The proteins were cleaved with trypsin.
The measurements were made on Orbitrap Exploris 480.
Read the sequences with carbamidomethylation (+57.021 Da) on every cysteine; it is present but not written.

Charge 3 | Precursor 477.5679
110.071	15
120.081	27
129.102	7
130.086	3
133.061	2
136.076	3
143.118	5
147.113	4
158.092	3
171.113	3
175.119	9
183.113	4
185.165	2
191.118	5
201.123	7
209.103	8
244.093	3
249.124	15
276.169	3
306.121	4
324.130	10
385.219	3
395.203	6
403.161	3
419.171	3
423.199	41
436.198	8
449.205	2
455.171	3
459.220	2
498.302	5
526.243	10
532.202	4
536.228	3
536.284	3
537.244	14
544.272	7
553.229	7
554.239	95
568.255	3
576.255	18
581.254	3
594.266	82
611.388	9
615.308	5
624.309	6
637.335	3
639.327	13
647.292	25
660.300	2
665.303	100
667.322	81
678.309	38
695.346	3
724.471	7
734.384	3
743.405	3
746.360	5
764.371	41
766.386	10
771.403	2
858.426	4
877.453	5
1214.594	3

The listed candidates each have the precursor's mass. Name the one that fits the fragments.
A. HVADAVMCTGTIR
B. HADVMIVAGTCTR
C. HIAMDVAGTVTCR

Which one? B, HADVMIVAGTCTR. Matched b and y fragment ions: 2 for A, 14 for B and 5 for C.

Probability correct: 0.99
Assignments: y1 175.119, y2 276.169, y3 436.198, y4 537.244, y5 594.266, y6 665.303, y7 764.371, y8 877.453, b2 209.103, b3 324.130, b4 423.199, b5 554.239, b6 667.322, b7 766.386, y1-NH3 158.092, y3-NH3 419.171, y5-H2O 576.255, y6-H2O 647.292, y7-H2O 746.360, b3-H2O 306.121, b5-H2O 536.228, a4 395.203, a5 526.243, a6 639.327, VA-CO internal 143.118, VA internal 171.113, imm(H) 110.071